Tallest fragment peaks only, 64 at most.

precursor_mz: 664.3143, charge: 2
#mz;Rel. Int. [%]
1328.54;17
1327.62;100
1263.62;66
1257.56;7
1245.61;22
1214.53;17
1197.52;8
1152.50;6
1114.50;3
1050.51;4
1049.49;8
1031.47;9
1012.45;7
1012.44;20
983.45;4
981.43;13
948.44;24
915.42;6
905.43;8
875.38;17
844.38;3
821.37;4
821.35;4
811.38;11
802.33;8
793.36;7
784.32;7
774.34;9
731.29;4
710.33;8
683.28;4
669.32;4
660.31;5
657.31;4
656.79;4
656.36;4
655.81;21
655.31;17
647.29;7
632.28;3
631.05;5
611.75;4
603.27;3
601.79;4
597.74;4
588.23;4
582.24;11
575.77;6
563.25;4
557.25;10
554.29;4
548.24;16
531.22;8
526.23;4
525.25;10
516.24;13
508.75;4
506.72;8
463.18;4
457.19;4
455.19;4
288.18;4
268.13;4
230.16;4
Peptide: LTTHTDTYTM(ox)K
Posterior probability: 99%
Precursor mass error: +1.1 ppm
Share of listed intensity explained: 50%
Bonds covered: 6 of 10
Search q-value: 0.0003
Precursor neutral mass: 1326.614 Da
Explained peaks: p at 1327.62, y8-CH4SO at 948.44, p-H2O^2+ M+1 at 655.81, y8 at 1012.44, y10 at 1214.53, y7 at 875.38, p-H2O^2+ at 655.31, y9-H2O^2+ at 548.24, y7-CH4SO at 811.38, y9^2+ at 557.25, y9-CH4SO^2+ at 525.25, y6 at 774.34, y8^2+ at 506.72, y9-CH4SO at 1049.49, y10-NH3 at 1197.52, y6-CH4SO at 710.33, b8-H2O at 915.42, int THTD at 455.19, b6 at 669.32, b5 at 554.29

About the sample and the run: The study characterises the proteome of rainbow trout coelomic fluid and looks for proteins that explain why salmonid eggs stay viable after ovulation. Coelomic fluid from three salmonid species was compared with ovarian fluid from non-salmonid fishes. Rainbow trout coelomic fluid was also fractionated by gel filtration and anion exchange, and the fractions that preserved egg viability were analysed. Whole fluids stacked on NuPAGE gel and in-gel trypsin digested; HPLC fractions digested in solution. nanoLC on Aurora C18 column with 120 min (fluids) or 40 min (fractions) gradient, timsTOF Pro PASEF DDA. enzyme=trypsin. Analysis was carried out on timsTOF Pro.